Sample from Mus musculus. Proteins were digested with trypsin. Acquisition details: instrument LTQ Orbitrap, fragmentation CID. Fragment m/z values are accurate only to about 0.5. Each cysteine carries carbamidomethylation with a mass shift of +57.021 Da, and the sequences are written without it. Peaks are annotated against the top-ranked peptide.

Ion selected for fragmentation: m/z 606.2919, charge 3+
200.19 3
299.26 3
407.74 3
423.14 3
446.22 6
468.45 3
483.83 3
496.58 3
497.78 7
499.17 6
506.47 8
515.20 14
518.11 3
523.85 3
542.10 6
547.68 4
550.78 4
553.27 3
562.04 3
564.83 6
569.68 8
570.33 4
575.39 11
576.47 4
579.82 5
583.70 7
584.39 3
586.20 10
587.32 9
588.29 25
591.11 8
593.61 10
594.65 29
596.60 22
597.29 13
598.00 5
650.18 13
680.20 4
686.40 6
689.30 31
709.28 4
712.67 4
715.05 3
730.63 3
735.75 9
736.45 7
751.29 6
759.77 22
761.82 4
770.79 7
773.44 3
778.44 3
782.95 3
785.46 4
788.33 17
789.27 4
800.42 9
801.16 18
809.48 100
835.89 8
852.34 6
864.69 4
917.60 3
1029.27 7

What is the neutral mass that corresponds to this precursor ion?
That works out to 1815.854 Da: (m/z − 1.00728) × 3.

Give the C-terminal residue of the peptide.
Lysine, i.e. K.

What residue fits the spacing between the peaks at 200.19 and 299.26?
The separation is 99.07, consistent with valine (V) at residue mass 99.07.

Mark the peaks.
y4 446.22
y5 575.39
y6 689.30
y7 788.33
y13++ 759.77
y14++ 809.48
b2 200.19
b3 299.26
b5 542.10
b7 785.46
b9 1029.27
b9++ 515.20
b12++ 686.40
b15++ 835.89
y14-H2O++ 800.42
b9-H2O++ 506.47
y5 isotope 576.47
y7 isotope 789.27

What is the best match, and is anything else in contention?
AQVDKENDEVNEGELK, 0.99